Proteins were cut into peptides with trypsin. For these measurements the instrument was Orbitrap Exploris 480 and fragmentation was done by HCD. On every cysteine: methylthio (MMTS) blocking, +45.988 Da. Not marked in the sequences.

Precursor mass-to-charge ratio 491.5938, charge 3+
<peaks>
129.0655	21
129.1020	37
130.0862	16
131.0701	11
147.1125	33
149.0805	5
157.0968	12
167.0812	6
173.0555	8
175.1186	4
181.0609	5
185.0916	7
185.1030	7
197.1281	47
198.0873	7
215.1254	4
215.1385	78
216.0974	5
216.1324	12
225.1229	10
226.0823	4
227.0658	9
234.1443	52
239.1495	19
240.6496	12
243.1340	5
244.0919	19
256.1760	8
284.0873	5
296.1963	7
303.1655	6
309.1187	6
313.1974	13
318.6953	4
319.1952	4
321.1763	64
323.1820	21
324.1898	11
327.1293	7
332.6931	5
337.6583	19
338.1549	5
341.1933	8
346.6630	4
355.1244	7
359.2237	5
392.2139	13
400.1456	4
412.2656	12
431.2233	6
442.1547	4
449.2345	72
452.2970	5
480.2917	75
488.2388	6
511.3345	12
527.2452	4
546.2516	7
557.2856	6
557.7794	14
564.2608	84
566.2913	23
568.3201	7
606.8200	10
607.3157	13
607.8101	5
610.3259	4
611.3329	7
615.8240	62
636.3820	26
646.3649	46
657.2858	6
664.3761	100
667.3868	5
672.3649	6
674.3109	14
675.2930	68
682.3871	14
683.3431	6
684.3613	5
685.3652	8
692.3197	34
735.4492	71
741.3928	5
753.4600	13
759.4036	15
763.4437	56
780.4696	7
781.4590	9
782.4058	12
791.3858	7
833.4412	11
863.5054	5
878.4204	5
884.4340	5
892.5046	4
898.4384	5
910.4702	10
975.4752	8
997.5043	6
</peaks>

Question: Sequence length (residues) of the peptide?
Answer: It has 14 residues.

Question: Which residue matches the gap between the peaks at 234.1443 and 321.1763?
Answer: Observed difference: 87.0320. Matching residue: serine (S). Residue mass: 87.0320.

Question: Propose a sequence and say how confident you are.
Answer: EIVRPSVQDGASSK - 99%

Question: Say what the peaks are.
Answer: 147.1125 y1; 234.1443 y2; 321.1763 y3; 392.2139 y4; 449.2345 y5; 225.1229 y5²⁺; 564.2608 y6; 692.3197 y7; 346.6630 y7²⁺; 791.3858 y8; 878.4204 y9; 975.4752 y10; 488.2388 y10²⁺; 566.2913 y11²⁺; 615.8240 y12²⁺; 672.3649 y13²⁺; 243.1340 b2; 682.3871 b6; 781.4590 b7; 129.1020 y1-H2O; 130.0862 y1-NH3; 216.1324 y2-H2O; 303.1655 y3-H2O; 431.2233 y5-H2O; 546.2516 y6-H2O; 674.3109 y7-H2O; 675.2930 y7-NH3; 337.6583 y7-H2O²⁺; 557.2856 y11-H2O²⁺; 557.7794 y11-NH3²⁺; 606.8200 y12-H2O²⁺; 607.3157 y12-NH3²⁺; 324.1898 b3-H2O; 480.2917 b4-H2O; 240.6496 b4-H2O²⁺; 664.3761 b6-H2O; 332.6931 b6-H2O²⁺; 763.4437 b7-H2O; 215.1385 a2; 753.4600 a7; 129.0655 internal GA; 157.0968 internal PS-CO; 167.0812 internal PS-H2O; 173.0555 internal DG; 185.0916 internal PS; 198.0873 internal GAS-H2O; 216.0974 internal GAS; 244.0919 internal QD; 256.1760 internal VR; 323.1820 internal RPS-H2O; 341.1933 internal RPS; 527.2452 internal PSVQD

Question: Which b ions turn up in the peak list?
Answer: b2, b6 and b7.

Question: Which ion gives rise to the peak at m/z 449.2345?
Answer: m/z 449.2345 = y5; the last 5 residues (GASSK), charge 1+.

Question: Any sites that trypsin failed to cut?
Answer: Missed sites: 0.

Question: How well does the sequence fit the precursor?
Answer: Computed m/z 491.5950, giving -2.4 ppm error.